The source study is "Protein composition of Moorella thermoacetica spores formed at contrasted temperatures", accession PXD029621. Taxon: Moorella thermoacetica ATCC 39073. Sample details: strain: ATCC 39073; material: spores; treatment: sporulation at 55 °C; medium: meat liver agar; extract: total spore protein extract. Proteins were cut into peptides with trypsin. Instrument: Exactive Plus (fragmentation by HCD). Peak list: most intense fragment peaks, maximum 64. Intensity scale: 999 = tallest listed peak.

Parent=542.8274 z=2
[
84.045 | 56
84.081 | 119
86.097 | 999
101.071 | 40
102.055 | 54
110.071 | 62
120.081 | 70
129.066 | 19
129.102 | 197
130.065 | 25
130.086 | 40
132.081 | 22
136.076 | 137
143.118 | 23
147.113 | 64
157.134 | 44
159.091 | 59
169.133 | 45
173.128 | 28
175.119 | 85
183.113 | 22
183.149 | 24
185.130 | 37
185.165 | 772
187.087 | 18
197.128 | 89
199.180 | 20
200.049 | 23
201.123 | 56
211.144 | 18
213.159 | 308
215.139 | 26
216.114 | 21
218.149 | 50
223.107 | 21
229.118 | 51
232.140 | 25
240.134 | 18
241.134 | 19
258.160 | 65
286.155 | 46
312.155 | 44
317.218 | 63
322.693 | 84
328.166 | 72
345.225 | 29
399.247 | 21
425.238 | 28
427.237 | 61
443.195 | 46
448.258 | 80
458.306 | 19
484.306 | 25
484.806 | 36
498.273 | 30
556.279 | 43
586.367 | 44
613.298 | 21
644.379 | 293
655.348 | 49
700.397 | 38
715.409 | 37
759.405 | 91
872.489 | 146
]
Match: LVIDPVMVAK (0.99)
PTMs: none; Formula: C50H89N11O13S; Calculated monoisotopic mass: 1083.6362 Da; Precursor error: +3.7 ppm; Explained intensity: 72%; Cleavages seen: 7 of 9; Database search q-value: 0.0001; Measured neutral mass: 1083.640 Da; Residues the ladder does not order: L1-V2, P5-V6
Explained peaks: 84.081 (imm K-NH3) | 86.097 (imm L/I) | 129.102 (y1-H2O) | 130.086 (y1-NH3) | 147.113 (y1) | 169.133 (internal PV-CO) | 185.165 (a2) | 197.128 (internal PV) | 201.123 (y2-NH3) | 213.159 (b2) | 218.149 (y2) | 229.118 (internal ID) | 312.155 (internal DPV) | 317.218 (y3) | 322.693 (y6(2+)) | 328.166 (internal PVM) | 425.238 (internal VIDP) | 427.237 (internal PVMV) | 443.195 (internal DPVM) | 448.258 (y4) | 498.273 (internal PVMVA) | 644.379 (y6) | 759.405 (y7) | 872.489 (y8)
Probably mixed in: LKELAAEGVEGAILGR, 3+, precursor 542.65. Ions: 175.119 (y1) | 232.140 (y2) | 345.225 (y3) | 458.306 (y4) | 586.367 (y6) | 715.409 (y7)